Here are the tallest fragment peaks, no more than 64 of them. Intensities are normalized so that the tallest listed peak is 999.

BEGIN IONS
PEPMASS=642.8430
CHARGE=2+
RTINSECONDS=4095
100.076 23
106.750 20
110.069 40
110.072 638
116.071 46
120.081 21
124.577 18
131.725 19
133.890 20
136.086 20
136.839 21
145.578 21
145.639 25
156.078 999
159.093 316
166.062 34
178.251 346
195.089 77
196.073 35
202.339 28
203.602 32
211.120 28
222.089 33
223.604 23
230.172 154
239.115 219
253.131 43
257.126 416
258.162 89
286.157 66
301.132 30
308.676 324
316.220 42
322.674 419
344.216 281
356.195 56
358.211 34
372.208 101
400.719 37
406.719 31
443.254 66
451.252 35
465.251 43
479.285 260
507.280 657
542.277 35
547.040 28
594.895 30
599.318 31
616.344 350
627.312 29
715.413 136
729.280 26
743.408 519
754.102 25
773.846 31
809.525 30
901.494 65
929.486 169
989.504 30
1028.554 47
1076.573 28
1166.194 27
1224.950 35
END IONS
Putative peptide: (+229.16)-NYHVWVTH, 98%
PTMs: a TMT 6/10/11-plex tag on the N-terminus | Calculated monoisotopic mass: 1283.6614 Da | Precursor mass error: +7.8 ppm | Share of listed intensity explained: 72% | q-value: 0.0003 | Species: Desulfitobacterium hafniense | Neutral mass: 1283.671 Da | Cleavage: one end was not made by the enzyme
Fragment assignments: 156.078 [y1], 257.126 [y2], 356.195 [y3], 542.277 [y4], 344.216 [b1], 507.280 [b2], 743.408 [b4], 372.208 [b4^2], 929.486 [b5], 465.251 [b5^2], 1028.554 [b6], 239.115 [y2-H2O], 627.312 [b3-NH3], 316.220 [a1], 479.285 [a2], 616.344 [a3], 715.413 [a4], 901.494 [a5], 258.162 [int(VW-CO)], 286.157 [int(VW)], 301.132 [int(YH)], 110.072 [H immonium], 159.093 [W immonium], 230.172 [intact tag]

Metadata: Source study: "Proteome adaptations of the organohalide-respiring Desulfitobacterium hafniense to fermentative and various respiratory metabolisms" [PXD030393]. Organism: Desulfitobacterium hafniense DCB-2. Experimental condition: strain: DCB-2; material: cells; extract: OFF-Gel peptide fraction; fraction: 10. Proteins were proteolysed with trypsin. The instrument in this experiment was Orbitrap Fusion Lumos; ions were fragmented by HCD.